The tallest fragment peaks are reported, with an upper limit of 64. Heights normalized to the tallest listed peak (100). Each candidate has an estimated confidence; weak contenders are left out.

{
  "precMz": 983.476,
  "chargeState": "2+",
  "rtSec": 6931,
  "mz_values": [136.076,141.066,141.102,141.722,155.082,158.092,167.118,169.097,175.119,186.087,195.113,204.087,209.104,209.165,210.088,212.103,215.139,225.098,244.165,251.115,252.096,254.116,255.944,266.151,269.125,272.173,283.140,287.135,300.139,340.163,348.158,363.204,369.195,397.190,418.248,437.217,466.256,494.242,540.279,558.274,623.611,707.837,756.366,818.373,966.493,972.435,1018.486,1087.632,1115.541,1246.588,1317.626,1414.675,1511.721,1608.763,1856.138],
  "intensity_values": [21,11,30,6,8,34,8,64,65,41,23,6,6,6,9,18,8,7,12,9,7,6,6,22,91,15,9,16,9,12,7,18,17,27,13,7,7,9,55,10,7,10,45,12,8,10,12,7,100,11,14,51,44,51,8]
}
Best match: NATAPPPAMPSIYDTTYR
P(correct): 99%
Next best: none found
PTMs: none
Chemical formula: C87H132N22O28S
Monoisotopic mass: 1964.9302 Da
Explained intensity: 79%
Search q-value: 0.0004
Species: Chlamydomonas reinhardtii
Fragment ions: 1115.54 (y9), 269.13 (b3-H2O), 175.12 (y1), 169.10 (AP internal), 540.28 (y4), 1414.68 (y12), 1608.76 (y14), 756.37 (y13++), 1511.72 (y13), 186.09 (b2), 158.09 (a2), 141.10 (AP-CO internal), 397.19 (PPAM internal), 195.11 (PP internal), 266.15 (APP internal), 136.08 (Imm-Y), 363.20 (APPP internal), 287.14 (b3), 1317.63 (y11), 818.37 (y6), 1018.49 (y8), 340.16 (b4-H2O), 1246.59 (y10), 707.84 (y12++), 558.27 (y9++), 300.14 (PAM internal), 494.24 (PPPAM internal), 167.12 (PP-CO internal), 437.22 (b5-H2O)

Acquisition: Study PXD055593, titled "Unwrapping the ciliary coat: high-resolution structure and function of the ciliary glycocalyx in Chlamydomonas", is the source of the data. Sampled organism(s): Chlamydomonas reinhardtii. Recorded for this sample: strain: M32; genotype: wild type; material: isolated cilia. Protein cleavage by trypsin. Mass spectrometer: Q Exactive HF. Fragmentation method: HCD.